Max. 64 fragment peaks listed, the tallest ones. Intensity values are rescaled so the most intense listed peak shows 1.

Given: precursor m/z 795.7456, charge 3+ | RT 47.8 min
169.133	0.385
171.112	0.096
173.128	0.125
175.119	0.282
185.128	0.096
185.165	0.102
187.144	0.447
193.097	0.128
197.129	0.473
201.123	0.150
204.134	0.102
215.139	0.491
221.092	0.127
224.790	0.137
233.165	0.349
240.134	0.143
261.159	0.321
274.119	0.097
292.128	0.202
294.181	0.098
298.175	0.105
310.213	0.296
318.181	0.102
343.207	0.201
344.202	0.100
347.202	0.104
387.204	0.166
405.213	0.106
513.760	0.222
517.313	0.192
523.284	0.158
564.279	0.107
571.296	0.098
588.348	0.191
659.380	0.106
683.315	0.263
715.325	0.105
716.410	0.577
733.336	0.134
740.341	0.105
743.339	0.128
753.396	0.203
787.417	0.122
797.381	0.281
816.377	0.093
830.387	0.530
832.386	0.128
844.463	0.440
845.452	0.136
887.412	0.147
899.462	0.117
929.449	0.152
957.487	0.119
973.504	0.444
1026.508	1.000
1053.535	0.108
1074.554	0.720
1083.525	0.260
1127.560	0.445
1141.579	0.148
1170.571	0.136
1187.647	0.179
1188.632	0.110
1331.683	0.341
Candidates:
  ITIASGK[+57.0215]GGDTTVTPVFC[+57.0215]GTAFK [25%]
  ITIASGKGGD[+57.0215]TTVTPVFC[+57.0215]GTAFK [5%]
Measured neutral mass: 2384.215 Da
Interpreted peaks under the best match: 187.144: a(2) | 197.129: b(2)-18 | 215.139: b(2) | 294.181: y(2) | 298.175: internal VTP | 310.213: b(3)-18 | 513.760: y(9)(2+) | 523.284: y(5) | 564.279: y(10)(2+) | 571.296: b(12)-18(2+) | 683.315: y(6) | 830.387: y(7) | 929.449: y(8) | 957.487: b(10) | 1026.508: y(9) | 1127.560: y(10) | 1141.579: b(12)-18

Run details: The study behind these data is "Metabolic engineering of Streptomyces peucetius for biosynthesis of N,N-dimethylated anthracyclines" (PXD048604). Species: Streptomyces peucetius subsp. caesius. The digestion used trypsin. Fragmentation by HCD; spectra measured on Q Exactive HF.